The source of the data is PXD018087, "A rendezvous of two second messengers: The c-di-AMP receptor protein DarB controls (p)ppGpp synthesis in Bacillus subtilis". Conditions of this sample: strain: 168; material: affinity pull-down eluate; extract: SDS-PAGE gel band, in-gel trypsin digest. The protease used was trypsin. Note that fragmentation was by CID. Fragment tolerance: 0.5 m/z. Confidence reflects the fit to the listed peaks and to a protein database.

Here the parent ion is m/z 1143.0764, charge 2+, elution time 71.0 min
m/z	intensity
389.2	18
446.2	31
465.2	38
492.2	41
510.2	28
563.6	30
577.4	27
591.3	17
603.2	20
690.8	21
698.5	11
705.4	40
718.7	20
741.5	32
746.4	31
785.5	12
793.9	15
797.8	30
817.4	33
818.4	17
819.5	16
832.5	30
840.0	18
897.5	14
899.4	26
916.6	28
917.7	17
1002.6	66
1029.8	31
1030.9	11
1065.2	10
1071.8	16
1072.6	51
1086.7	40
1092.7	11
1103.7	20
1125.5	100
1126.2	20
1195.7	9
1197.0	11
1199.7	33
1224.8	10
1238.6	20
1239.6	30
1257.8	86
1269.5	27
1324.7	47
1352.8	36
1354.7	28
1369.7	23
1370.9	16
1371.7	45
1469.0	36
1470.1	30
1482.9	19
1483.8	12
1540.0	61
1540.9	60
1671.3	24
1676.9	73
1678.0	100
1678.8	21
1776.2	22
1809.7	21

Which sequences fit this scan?
SGHDIVHGLIGPGIDASHAFER
Reliability: high, 99%

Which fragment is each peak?
1676.9	y16
1002.6	y19++
1540.0	y15
1540.9	y15 iso1
492.2	b5-H2O
1086.7	b11
1469.0	b15
1199.7	y11
817.4	y7
746.4	y6 or b7
1029.8	b10
1470.1	b15 iso1
510.2	b5
916.6	b9
1369.7	y13
1776.2	y17
1238.6	y12-H2O
1482.9	y14
917.7	b9 iso1
818.4	y7 iso1
591.3	b6-H2O
1370.9	y13 iso1
1483.8	y14 iso1
785.5	b8-H2O
1030.9	b10 iso1

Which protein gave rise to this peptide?
Putative aminopeptidase YhfE (yhfE, O07603), residues 303 to 324.